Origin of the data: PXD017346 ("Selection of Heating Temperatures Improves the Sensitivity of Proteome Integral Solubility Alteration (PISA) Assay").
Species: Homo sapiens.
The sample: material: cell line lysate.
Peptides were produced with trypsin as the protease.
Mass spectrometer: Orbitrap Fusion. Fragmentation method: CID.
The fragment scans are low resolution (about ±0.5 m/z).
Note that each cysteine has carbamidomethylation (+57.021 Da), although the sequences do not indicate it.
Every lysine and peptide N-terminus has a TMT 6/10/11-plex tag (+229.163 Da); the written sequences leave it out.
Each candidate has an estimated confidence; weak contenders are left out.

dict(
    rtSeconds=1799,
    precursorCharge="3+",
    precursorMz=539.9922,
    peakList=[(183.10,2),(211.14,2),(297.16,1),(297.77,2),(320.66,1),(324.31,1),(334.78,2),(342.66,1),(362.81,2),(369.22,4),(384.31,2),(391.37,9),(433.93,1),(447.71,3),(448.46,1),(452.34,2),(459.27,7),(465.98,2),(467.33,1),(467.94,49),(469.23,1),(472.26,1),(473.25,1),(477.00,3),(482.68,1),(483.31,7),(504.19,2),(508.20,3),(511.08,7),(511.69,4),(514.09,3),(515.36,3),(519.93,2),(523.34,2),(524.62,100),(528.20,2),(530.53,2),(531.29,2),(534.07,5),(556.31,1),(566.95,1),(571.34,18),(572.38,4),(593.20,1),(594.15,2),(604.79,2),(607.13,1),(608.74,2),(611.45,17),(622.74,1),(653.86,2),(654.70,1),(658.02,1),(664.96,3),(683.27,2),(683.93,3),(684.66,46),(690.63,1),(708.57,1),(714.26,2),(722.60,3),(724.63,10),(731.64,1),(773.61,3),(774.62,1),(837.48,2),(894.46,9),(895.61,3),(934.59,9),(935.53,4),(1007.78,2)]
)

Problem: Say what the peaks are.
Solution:
369.22: y(3)
483.31: y(4)
611.45: y(5)
724.63: y(6)
362.81: y(6)^2+
934.59: y(8)
467.94: y(8)^2+
524.62: y(9)^2+
571.34: b(3)
684.66: b(4)
391.37: b(5)^2+
894.46: b(6)
1007.78: b(7)
722.60: b(11)^2+
572.38: b(3) 13C
895.61: b(6) 13C
935.53: y(8) 13C

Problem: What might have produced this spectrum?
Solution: ELVIPLIQNGHR, secure, 99%

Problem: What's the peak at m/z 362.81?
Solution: Peak at m/z 362.81, assigned y(6)^2+: the last 6 residues (IQNGHR), charge 2+.

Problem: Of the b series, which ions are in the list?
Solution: b3, b4, b5, b6, b7 and b11.

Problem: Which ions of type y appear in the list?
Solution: y3, y4, y5, y6, y8 and y9.

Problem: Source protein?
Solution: G-patch domain and KOW motifs-containing protein (GPKOW, Q92917), residues 68 to 79.